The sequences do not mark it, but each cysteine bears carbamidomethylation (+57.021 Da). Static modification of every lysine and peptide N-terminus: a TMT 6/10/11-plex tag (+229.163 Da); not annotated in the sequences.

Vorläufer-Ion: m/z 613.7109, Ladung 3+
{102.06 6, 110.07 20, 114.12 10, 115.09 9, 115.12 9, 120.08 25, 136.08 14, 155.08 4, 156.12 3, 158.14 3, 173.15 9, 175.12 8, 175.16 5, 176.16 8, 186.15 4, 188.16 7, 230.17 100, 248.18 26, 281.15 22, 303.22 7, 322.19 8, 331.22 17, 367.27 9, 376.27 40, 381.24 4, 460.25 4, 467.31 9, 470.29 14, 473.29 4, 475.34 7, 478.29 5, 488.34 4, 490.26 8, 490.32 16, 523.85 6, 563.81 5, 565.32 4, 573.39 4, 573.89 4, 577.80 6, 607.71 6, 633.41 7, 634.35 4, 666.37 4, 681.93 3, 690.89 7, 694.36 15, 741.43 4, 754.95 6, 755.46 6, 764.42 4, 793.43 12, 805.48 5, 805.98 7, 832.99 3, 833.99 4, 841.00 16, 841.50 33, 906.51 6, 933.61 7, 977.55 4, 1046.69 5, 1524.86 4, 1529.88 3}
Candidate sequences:
- TFSEVLAEKK, secure, 99%
Mods: only the fixed ones
Molecular formula: C76[13C]12H146N15[15N]3O23
Calculated monoisotopic mass: 1838.1122 Da
Protein match: Zinc finger CCCH domain-containing protein 11A (Zc3h11a, Q6NZF1)
Protein positions: 381-390
Protein's organism: Mus musculus
Measured neutral mass: 1838.111 Da
Stretches of unproven order: none
Identified fragments: 102.06 (immonium E), 120.08 (immonium F), 230.17 (intact tag), 303.22 (a1), 331.22 (b1), 367.27 (y2^2), 376.27 (y1), 467.31 (y4^2), 478.29 (b2), 523.85 (y5^2), 565.32 (b3), 573.39 (y6^2), 573.89 (y6^2 isotope), 607.71 (parent-H2O^3), 666.37 (a4), 694.36 (b4), 754.95 (y9^2), 755.46 (y9^2 isotope), 793.43 (b5), 906.51 (b6), 933.61 (y4), 977.55 (b7), 1046.69 (y5)

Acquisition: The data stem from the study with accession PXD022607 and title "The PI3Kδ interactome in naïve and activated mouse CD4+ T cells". The biological material was derived from Mus musculus. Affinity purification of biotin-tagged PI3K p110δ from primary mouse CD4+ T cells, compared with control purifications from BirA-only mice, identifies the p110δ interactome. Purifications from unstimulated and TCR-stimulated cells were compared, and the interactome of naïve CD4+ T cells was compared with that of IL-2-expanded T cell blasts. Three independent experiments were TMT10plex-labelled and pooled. Sample conditions: material: CD4+ T cell blasts; extract: streptavidin affinity purification; mixed: p110δ-AviTag vs control pull-down, unstimulated vs TCR-stimulated. Protease: trypsin. Instrument and fragmentation method: Q Exactive Plus, HCD.